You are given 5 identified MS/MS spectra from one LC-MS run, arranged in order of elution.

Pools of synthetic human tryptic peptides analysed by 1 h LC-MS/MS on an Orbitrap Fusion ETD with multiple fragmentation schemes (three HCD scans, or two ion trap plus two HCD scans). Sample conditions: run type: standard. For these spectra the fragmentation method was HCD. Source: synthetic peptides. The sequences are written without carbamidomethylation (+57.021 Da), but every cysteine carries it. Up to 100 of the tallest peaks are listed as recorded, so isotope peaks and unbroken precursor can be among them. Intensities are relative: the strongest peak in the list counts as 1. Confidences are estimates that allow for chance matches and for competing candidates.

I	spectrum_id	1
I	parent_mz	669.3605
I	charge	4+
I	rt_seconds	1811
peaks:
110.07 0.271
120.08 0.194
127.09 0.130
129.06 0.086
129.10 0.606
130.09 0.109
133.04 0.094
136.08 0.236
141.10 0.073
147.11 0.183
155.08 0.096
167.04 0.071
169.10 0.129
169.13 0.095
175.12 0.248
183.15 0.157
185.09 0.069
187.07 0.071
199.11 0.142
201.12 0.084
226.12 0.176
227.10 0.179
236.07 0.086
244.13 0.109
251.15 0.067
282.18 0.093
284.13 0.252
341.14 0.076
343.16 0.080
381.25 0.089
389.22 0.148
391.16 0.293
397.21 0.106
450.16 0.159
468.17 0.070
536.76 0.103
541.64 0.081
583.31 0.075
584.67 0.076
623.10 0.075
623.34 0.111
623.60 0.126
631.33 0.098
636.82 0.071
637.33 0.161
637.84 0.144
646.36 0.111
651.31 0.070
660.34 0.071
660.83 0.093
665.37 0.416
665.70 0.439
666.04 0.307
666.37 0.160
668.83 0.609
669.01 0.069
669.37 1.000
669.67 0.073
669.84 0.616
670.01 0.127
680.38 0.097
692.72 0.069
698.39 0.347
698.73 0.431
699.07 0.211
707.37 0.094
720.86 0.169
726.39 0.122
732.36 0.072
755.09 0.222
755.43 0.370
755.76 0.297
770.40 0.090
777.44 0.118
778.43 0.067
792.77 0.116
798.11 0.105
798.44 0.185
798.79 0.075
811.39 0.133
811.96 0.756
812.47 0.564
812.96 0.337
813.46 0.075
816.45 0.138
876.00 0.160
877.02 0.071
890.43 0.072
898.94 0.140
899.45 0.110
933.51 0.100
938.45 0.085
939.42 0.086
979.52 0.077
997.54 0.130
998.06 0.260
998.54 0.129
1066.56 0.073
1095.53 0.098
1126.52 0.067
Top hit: QGPEGLVGADKPISYRTKPPASIHR
P(correct): 90%
Theoretical neutral mass: 2673.4351 Da
Error: -8.3 ppm
Fragment assignments:
y1	175.12
y6	680.38
y7	777.44
y7++	389.22
y14++	811.96
y14+++	541.64
y15++	876.00
y16++	933.51
y17+++	646.36
y18++	997.54
y18+++	665.37
y19+++	698.39
y21+++	755.09
y22+++	798.11
precursor++++	669.37
internal-GPE	284.13
internal-GPEG	341.14
internal-VGAD	343.16
internal-PEGL	397.21
immonium H	110.07
immonium Y	136.08
y18+++ isotope	665.70
y18+++ 2nd isotope	666.04
y18+++ 3rd isotope	666.37
y19+++ isotope	698.73
y19+++ 2nd isotope	699.07
y21+++ isotope	755.43
y21+++ 2nd isotope	755.76
y22+++ isotope	798.44
y14++ isotope	812.47
y14++ 2nd isotope	812.96
y14++ 3rd isotope	813.46

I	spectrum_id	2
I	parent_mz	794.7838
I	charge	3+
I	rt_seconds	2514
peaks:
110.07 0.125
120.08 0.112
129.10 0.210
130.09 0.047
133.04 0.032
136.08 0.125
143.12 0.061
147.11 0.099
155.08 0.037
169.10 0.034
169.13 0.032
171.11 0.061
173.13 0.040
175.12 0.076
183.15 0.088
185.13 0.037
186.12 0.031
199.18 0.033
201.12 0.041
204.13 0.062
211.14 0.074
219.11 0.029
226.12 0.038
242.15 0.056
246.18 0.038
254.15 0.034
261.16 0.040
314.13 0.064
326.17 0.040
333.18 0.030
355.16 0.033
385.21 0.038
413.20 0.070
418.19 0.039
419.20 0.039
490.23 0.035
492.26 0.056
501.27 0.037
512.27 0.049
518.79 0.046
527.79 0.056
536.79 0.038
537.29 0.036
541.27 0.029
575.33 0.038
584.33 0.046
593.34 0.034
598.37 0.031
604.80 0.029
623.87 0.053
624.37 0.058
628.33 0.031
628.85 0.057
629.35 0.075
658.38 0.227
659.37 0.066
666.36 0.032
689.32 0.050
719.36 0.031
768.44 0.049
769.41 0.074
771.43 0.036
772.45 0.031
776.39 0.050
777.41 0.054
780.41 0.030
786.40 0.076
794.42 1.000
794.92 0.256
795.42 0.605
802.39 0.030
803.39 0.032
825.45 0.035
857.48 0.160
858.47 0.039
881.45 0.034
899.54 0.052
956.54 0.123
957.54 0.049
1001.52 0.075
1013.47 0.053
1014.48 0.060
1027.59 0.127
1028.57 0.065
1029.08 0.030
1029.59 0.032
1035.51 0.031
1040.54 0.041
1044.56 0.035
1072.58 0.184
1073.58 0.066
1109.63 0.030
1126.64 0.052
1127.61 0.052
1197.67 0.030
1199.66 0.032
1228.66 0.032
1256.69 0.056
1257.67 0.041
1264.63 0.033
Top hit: GSRLLAGSTTGALAVAVAQPTDVVK
P(correct): 99%
Theoretical neutral mass: 2381.3278 Da
Error: +0.7 ppm
Fragment assignments:
y1	147.11
y2	246.18
y3++	173.13
y6	658.38
y8	857.48
y9	956.54
y10	1027.59
y11	1126.64
y12	1197.67
b6	598.37
b11	1001.52
b11++	501.27
b12	1072.58
b12++	536.79
b13++	593.34
b14	1256.69
b14++	628.85
y1-H2O	129.10
y1-NH3	130.09
y7-H2O	768.44
y7-NH3	769.41
y7-NH3++	385.21
y11-NH3	1109.63
b9-H2O	825.45
b11-H2O++	492.26
b12-H2O++	527.79
b13-H2O++	584.33
internal-LAG	242.15
internal-PTD	314.13
internal-PTDV	413.20
internal-PTDVV	512.27
b12++ isotope	537.29
b14++ isotope	629.35
y9 isotope	957.54
b12 isotope	1073.58

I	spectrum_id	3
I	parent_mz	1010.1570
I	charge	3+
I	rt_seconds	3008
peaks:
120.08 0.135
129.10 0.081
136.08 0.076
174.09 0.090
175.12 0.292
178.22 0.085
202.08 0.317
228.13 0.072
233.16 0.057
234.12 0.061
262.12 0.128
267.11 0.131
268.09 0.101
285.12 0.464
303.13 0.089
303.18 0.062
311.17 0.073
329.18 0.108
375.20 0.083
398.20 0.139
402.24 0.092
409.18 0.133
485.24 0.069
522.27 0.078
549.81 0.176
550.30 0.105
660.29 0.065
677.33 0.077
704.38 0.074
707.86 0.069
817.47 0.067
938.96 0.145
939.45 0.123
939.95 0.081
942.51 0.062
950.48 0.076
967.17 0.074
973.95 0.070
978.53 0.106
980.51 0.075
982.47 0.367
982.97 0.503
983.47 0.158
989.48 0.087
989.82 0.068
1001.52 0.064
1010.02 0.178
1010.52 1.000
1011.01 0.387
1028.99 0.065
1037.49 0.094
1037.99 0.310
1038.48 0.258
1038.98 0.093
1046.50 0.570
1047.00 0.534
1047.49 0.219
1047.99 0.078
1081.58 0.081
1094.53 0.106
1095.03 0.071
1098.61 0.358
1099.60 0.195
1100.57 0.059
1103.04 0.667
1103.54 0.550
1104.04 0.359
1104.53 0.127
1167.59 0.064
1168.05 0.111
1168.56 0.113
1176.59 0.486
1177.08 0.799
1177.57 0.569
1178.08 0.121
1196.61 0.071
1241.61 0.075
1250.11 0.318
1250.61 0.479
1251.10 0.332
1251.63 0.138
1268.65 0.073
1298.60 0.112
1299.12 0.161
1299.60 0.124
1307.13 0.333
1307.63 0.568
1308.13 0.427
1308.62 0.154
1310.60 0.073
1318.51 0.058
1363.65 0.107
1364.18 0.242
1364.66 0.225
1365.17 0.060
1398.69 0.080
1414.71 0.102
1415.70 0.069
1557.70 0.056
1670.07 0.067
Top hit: NSTLNFFIQSYNNASNDTYLYRVQR
P(correct): 99%
Theoretical neutral mass: 3027.4475 Da
Error: +0.6 ppm
Fragment assignments:
y1	175.12
y2	303.18
y3	402.24
y8	1098.61
y8++	549.81
y11	1414.71
y11++	707.86
y15++	938.96
y16++	982.47
y17++	1046.50
y18++	1103.04
y19++	1176.59
y20++	1250.11
y21++	1307.13
b2	202.08
b3	303.13
b6	677.33
b23++	1363.65
y5-NH3	704.38
y6-NH3	817.47
y8-NH3	1081.58
y9-NH3	1196.61
y16-NH3++	973.95
y17-H2O++	1037.49
y17-NH3++	1037.99
y18-NH3++	1094.53
y19-NH3++	1168.05
y20-NH3++	1241.61
b3-H2O	285.12
b4-H2O	398.20
b6-NH3	660.29
b11-NH3	1298.60
a2	174.09
internal-LN	228.13
internal-NF-CO	234.12
internal-NF	262.12
internal-TLN-H2O	311.17
internal-TLN	329.18
internal-LNF	375.20
internal-LNFF	522.27
immonium F	120.08
immonium Y	136.08
y8++ isotope	550.30
y15++ isotope	939.45
y15++ 2nd isotope	939.95
y16++ isotope	982.97
y16++ 2nd isotope	983.47
y17++ isotope	1047.00
y17++ 2nd isotope	1047.49
y17++ 3rd isotope	1047.99
y18-NH3++ isotope	1095.03
y8 isotope	1099.60
y18++ isotope	1103.54
y18++ 2nd isotope	1104.04
y18++ 3rd isotope	1104.53
y19-NH3++ isotope	1168.56
y20++ isotope	1250.61
y20++ 2nd isotope	1251.10
b11-NH3 isotope	1299.60
y21++ isotope	1307.63
y21++ 2nd isotope	1308.13
y11 isotope	1415.70

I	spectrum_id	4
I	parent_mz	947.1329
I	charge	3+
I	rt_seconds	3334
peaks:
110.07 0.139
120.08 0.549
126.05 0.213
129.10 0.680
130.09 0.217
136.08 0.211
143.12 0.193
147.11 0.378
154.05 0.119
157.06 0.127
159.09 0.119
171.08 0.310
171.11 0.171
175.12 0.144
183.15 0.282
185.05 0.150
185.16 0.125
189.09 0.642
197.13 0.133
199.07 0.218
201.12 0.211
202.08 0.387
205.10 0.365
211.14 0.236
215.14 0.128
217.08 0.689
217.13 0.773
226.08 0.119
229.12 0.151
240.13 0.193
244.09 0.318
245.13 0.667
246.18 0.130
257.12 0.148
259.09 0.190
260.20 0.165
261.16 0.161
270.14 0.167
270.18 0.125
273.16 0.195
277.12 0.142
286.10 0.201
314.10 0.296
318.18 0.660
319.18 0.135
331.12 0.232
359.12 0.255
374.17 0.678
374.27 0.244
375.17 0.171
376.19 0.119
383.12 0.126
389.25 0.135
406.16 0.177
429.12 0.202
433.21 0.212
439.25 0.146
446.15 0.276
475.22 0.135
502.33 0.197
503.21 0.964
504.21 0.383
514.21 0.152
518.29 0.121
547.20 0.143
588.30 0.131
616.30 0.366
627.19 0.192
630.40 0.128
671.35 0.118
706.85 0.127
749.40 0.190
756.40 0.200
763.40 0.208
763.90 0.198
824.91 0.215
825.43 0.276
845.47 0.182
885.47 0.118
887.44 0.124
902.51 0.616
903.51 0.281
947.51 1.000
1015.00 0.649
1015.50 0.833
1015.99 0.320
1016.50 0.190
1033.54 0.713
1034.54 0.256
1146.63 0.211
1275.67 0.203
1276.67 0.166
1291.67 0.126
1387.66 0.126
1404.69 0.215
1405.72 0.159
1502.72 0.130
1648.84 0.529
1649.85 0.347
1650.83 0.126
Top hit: SESNEDLFGLVPFEEIMGSQQQKVK
P(correct): 99%
Theoretical neutral mass: 2838.3746 Da
Error: +0.8 ppm
Fragment assignments:
y1	147.11
y2	246.18
y3	374.27
y4	502.33
y5	630.40
y7	845.47
y8	902.51
y9	1033.54
y10	1146.63
y11	1275.67
y12	1404.69
y14	1648.84
y14++	824.91
b2	217.08
b5	547.20
y1-H2O	129.10
y1-NH3	130.09
y8-NH3	885.47
y12-NH3	1387.66
b2-H2O	199.07
b3-H2O	286.10
a2	189.09
internal-GLV	270.18
internal-LFG	318.18
internal-ESN	331.12
internal-NED	359.12
internal-PFE	374.17
internal-DLF	376.19
internal-FEE	406.16
internal-DLFG	433.21
internal-SNED	446.15
internal-PFEE	503.21
immonium F	120.08
internal-LFG isotope	319.18
internal-PFE isotope	375.17
internal-PFEE isotope	504.21
y9 isotope	1034.54
y11 isotope	1276.67
y14 isotope	1649.85

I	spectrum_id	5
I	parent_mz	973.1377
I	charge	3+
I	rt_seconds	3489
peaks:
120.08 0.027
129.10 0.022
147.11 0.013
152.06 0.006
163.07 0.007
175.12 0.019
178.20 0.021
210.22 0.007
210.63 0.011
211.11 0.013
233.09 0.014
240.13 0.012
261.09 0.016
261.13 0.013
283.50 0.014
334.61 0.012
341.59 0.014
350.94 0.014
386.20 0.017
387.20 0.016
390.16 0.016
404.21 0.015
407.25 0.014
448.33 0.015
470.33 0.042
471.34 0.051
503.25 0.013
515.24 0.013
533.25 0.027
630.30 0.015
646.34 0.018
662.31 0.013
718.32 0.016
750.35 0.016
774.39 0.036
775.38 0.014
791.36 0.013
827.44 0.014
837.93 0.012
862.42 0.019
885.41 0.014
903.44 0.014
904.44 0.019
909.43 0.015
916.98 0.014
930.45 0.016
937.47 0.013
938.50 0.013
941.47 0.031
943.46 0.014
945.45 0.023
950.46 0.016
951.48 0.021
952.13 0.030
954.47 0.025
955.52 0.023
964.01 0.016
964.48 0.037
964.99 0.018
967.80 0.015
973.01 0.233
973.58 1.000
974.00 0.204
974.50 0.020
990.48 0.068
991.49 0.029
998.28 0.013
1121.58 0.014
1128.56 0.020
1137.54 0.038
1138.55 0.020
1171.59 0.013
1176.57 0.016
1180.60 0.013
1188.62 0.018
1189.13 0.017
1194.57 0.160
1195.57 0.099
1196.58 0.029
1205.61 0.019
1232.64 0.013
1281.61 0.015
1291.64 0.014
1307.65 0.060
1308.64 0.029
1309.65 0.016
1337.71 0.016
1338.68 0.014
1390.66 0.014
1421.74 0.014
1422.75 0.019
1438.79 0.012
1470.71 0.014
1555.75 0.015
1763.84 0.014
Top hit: MEGKNLTSISECFLLGFSEQLEEQK
P(correct): 90%
Theoretical neutral mass: 2916.3885 Da
Error: +0.9 ppm
Fragment assignments:
y1	147.11
y3	404.21
y4	533.25
y5	646.34
y7	903.44
y8	990.48
y9	1137.54
y10	1194.57
y11	1307.65
b2	261.09
b7	774.39
b15++	862.42
b17++	964.48
y1-H2O	129.10
y3-H2O	386.20
y4-H2O	515.24
y7-H2O	885.41
y10-H2O	1176.57
y22-H2O++	1291.64
b16-NH3	1763.84
a2	233.09
immonium F	120.08
b17++ isotope	964.99
y8 isotope	991.49
y9 isotope	1138.55
y10 isotope	1195.57
y10 2nd isotope	1196.58